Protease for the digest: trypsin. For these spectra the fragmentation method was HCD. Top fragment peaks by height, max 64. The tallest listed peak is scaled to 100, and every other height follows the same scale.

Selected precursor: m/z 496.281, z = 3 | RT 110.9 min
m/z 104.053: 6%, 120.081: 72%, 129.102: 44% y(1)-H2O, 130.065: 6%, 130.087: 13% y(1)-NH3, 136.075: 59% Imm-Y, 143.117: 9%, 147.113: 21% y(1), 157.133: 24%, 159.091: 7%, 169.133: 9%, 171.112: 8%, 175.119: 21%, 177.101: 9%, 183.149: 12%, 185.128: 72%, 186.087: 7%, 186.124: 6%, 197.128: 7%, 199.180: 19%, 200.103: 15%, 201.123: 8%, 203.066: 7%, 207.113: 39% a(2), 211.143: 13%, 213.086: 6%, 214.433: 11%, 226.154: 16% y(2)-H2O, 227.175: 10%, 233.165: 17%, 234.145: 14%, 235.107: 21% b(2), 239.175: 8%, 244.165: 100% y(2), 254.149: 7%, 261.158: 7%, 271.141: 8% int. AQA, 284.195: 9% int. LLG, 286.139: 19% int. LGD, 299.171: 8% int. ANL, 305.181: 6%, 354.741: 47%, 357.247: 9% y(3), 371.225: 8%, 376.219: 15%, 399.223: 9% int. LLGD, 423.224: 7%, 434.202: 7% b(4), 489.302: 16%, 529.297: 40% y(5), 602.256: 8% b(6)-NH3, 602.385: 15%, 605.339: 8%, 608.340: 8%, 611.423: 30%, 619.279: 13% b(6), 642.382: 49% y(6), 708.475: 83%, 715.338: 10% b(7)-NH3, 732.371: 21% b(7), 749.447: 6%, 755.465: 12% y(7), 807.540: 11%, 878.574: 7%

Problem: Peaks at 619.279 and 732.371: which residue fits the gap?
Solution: The distance between the peaks is 113.092, which fits the residue mass of leucine or isoleucine (L/I), 113.084.

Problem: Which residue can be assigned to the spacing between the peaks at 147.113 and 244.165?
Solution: Difference 97.052, in line with proline (P) (residue mass 97.053).

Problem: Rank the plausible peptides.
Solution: AYAQANLLLGDIPK
Estimated confidence: 0.99

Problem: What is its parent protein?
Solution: Pyruvate carboxylase (PANT1444_LOCUS3709, A0A7S0HFK9, Phaeocystis antarctica), residues 913 to 926; it is shared, with other genes numbering 1.

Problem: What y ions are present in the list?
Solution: y1, y2, y3, y5, y6 and y7.